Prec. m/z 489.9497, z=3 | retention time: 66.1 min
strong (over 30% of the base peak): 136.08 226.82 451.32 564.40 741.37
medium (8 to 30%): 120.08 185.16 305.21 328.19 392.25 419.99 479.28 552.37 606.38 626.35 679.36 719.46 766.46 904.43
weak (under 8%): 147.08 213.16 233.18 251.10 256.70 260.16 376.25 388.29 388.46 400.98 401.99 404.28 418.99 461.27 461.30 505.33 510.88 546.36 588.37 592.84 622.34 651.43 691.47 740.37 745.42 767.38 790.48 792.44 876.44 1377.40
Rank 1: [TMTpro]-SSFDYLK[TMTpro] [near certain, 99%]
PTMs: a TMTpro tag on the N-terminus and a TMTpro tag on K7
Precursor error: +0.4 ppm
Explained intensity: 56%
Cleavages seen: 6 of 6
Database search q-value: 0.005
Measured neutral mass: 1466.827 Da
Order not shown by the fragments: none
Interpreted peaks:
120.08	imm. F
136.08	imm. Y
305.21	cleaved tag
392.25	b1
451.32	y1
461.27	b2-18
479.28	b2
564.40	y2
626.35	b3
741.37	b4
876.44	a5
904.43	b5

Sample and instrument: Protein cleavage by trypsin. The experiment used Orbitrap Fusion Lumos as its mass spectrometer.